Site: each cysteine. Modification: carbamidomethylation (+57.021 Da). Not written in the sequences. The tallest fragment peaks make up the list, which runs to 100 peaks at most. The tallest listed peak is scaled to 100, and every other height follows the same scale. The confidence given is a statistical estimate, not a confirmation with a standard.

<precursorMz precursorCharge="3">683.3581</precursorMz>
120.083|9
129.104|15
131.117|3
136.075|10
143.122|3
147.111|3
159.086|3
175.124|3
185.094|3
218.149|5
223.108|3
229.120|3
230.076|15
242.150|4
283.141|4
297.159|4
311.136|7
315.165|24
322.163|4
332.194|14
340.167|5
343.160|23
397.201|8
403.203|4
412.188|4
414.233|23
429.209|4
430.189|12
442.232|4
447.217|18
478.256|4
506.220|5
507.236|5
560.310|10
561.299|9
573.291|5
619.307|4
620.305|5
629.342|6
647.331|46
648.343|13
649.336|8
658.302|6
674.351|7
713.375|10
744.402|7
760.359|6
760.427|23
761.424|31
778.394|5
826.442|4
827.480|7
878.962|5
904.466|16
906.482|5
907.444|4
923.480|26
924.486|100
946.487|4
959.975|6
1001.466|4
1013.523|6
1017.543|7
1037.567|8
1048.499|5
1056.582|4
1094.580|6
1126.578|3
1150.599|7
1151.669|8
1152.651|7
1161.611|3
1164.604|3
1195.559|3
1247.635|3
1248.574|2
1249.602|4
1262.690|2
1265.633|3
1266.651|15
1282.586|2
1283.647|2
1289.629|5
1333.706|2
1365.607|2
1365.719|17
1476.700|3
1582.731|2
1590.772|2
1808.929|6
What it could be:
* IQDATRVNGGIYLSIDNAK 90%
PTMs: none
Formula: C88H146N26O30
Calculated mass: 2047.0698 Da
Precursor mass error: -8.5 ppm
Matched intensity: 31%
Bond coverage: 11 of 18
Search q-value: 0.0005
Order not shown by the fragments: I1-Q2, D3-N8, G10-I11
Peak assignments: 136.075 = imm. Y | 147.111 = y1 | 218.149 = y2 | 242.150 = b2 | 315.165 = y3-NH3 | 332.194 = y3 | 343.160 = int IDN | 429.209 = y4-H2O | 430.189 = y4-NH3 | 447.217 = y4 | 478.256 = b9++ | 560.310 = y5 | 647.331 = y6 | 760.427 = y7 | 907.444 = b17-NH3++ | 923.480 = y8 | 1150.599 = y11 | 1247.635 = y12-NH3

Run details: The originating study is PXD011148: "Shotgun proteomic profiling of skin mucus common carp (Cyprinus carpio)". The specimen is from Cyprinus carpio. The proteins had been digested by trypsin. MS instrument: TripleTOF 5600.